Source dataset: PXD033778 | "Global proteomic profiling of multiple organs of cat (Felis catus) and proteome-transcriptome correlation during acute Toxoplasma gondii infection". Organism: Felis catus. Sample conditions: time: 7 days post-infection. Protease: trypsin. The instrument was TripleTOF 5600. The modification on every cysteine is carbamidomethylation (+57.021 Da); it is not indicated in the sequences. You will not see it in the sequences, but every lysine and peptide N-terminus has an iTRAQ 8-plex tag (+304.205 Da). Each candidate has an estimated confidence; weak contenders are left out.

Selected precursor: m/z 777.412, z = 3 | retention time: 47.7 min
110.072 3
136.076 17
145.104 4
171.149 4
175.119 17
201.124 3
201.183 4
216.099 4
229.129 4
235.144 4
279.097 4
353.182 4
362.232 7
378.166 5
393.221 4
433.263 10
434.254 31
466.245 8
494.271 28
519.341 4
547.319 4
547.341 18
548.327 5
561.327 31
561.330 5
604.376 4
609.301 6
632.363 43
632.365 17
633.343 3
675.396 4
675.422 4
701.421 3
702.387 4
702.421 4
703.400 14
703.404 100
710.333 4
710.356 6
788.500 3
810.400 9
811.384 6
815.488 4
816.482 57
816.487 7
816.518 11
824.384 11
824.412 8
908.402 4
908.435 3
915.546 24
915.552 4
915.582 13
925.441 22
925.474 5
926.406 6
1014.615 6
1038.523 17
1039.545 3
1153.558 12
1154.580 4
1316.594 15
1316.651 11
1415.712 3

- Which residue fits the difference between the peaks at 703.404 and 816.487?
  The two peaks differ by 113.083; this matches leucine or isoleucine (L/I), residue mass 113.084.

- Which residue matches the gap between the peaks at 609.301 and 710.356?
  Taking the difference yields 101.055, in agreement with threonine (T), residue mass 101.048.

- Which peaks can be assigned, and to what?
  175.12 [y1 +R]; 393.22 [y3 +FA]; 494.27 [y4 +T]; 609.30 [y5 +D]; 710.36 [y6 +T]; 824.38 [y7 +N]; 925.44 [y8 +T]; 1038.52 [y9 +I]; 1153.56 [y10 +D]; 1316.59 [y11 +Y]; 362.23 [b1 +G]; 433.26 [b2 +A]; 561.33 [b3 +Q]; 632.37 [b4 +A]; 703.40 [b5 +A]; 816.49 [b6 +I]; 915.55 [b7 +V]; 1014.62 [b8 +V]; 229.13 [y2-NH3]; 908.40 [y8-NH3]; 216.10 [internal TN]; 279.10 [internal YD]; 378.17 [internal VYD]; 136.08 [imm Y]

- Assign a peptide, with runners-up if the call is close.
  GAQAAIVVYDITNTDTFAR (99%)

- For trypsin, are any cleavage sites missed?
  It has none.

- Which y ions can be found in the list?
  y1, y3, y4, y5, y6, y7, y8, y9, y10 and y11.